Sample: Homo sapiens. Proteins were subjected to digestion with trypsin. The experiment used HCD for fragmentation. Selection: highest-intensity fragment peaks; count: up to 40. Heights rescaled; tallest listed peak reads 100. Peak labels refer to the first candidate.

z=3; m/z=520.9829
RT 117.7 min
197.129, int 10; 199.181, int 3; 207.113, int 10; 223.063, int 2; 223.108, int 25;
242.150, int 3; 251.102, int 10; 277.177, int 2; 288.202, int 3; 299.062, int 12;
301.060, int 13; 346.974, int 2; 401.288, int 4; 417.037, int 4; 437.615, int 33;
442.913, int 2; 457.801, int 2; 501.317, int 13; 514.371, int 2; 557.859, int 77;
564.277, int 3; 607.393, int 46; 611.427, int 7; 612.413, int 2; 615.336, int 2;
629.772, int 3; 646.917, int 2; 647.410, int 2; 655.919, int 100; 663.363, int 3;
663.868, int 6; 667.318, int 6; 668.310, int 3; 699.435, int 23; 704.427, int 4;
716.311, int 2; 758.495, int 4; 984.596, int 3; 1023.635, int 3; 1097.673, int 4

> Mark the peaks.
y11++ (655.919) | y9++ (557.859) | y10++ (607.393) | y11+++ (437.615) | a2 (223.108) | y12++ (699.435) | y8++ (501.317) | b2 (251.102) | internal PV (197.129) | y5 (611.427) | y6 (758.495) | y9-NH3 (1097.673) | y3 (401.288) | y8-NH3 (984.596) | y2 (288.202) | y7++ (457.801) | y11-NH3++ (647.410) | y4 (514.371) | y11-H2O++ (646.917)

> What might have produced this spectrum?
YSPVLSRFPILIR (99%)